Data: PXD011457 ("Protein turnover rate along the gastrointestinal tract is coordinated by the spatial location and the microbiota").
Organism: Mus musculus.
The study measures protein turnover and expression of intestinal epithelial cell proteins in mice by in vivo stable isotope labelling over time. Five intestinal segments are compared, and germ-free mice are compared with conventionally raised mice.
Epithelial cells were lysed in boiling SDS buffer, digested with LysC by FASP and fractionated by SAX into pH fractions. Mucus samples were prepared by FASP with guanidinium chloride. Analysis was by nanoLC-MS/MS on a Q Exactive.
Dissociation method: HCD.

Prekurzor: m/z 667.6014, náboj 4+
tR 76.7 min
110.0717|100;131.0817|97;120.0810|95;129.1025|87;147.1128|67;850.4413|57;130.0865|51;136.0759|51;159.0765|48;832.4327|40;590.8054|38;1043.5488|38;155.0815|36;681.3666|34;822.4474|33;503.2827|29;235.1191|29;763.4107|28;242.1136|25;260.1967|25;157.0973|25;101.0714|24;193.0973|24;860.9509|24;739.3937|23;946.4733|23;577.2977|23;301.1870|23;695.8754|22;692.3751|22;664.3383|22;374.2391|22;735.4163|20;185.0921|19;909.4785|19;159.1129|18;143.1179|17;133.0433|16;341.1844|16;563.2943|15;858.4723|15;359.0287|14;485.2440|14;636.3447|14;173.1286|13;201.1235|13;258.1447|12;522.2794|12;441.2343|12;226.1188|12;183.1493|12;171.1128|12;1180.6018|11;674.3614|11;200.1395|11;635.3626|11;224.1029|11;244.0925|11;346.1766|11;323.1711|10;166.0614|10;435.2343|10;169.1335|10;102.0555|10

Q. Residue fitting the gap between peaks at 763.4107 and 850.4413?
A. The gap comes to 87.0306. The residue that fits is serine (S), residue mass 87.0320.

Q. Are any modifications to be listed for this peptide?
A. No, none.

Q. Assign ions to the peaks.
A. y1 +K at 147.1128, y2 +L at 260.1967, y3 +N at 374.2391, y4 +E at 503.2827, y8 at 858.4723, y10 +GQ at 1043.5488, y10++ at 522.2794, y11 +H at 1180.6018, y11++ at 590.8054, y13++ +PI at 695.8754, y14++ +S at 739.3937, y16++ +SV at 832.4327, y17++ +G at 860.9509, y18++ +P at 909.4785, b2 +SA at 159.0765, b5 +FTR at 563.2943, b6 +T at 664.3383, b7 +V at 763.4107, b8 +S at 850.4413, y1-H2O at 129.1025, y1-NH3 at 130.0865, a2 at 131.0817, a6 at 636.3447, a7 at 735.4163, a8 at 822.4474, int(AV-CO) at 143.1179, int(PG) at 155.0815, int(SP-CO) at 157.0973, int(AV) at 171.1128, int(TV-CO) at 173.1286, int(SP) at 185.0921, int(TV) at 201.1235, int(SPG-H2O) at 224.1029, int(SPG) at 242.1136, int(EN) at 244.0925, int(VSPG) at 341.1844, int(SPIH) at 435.2343, Q immonium at 101.0714, E immonium at 102.0555, H immonium at 110.0717, F immonium at 120.0810

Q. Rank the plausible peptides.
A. SAFTRTVSPGSVSPIHGQGQAVENLK [99%]

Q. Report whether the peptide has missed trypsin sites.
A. Uncut after R5; total 1.